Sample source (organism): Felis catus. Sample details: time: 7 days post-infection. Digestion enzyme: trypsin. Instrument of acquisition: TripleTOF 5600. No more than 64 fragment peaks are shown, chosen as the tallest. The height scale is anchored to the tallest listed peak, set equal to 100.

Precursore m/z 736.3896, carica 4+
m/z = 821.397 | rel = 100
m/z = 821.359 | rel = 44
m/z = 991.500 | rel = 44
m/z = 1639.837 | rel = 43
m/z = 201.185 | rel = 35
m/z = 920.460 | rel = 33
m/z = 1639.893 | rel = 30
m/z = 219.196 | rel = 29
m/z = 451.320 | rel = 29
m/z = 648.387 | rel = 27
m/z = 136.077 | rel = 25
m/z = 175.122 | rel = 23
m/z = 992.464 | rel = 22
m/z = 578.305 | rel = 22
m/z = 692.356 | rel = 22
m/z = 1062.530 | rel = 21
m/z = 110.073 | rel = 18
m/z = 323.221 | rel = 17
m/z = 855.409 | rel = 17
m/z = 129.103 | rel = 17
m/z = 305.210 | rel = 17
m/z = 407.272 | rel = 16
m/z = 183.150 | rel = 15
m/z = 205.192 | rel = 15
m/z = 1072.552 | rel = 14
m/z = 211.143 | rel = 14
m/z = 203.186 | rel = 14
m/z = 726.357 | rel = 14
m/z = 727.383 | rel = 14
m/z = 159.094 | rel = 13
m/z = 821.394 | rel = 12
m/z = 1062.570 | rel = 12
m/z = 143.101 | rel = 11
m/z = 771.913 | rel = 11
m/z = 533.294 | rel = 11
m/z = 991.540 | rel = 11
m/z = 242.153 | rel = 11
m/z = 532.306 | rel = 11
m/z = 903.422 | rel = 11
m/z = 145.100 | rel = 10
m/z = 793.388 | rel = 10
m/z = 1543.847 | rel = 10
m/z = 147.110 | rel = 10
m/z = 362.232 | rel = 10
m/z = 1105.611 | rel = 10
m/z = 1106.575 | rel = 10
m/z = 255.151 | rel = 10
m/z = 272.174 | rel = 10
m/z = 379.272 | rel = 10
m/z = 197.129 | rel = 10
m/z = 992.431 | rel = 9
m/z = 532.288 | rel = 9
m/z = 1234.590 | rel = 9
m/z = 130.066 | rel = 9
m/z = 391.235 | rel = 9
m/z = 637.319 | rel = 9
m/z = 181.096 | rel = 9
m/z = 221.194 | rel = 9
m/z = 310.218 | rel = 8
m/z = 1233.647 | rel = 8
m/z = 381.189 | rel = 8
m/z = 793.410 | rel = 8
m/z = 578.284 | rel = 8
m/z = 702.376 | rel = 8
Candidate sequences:
  [iTRAQ8plex]-GTDNEVAALQPPLVQLHEGHPYPR: confident
Precursor mass error: -2.0 ppm
Bond coverage: 15 of 23
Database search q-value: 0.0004
Protein match: Thrombospondin-like N-terminal domain-containing protein (COL18A1, A0ABI7ZPG2)
Position in protein: 1231-1254
Organism: Felis catus
Residues whose order the peaks leave open: T2-D3, L9-Q10, P12-L16, G19-H20, P21-Y22
Marked peaks:
ion	m/z
b_7	991.500
b_6	920.460
y_14	1639.893
imm(Y)	136.077
y_1	175.122
y_8	992.464
b_3	578.305
b_4	692.356
b_8	1062.530
imm(H)	110.073
y_7	855.409
intact tag	305.210
y_6	726.357
b_5	821.394
y_13++	771.913
b_6-NH3	903.422
b_1	362.232
y_2	272.174
y_4	532.288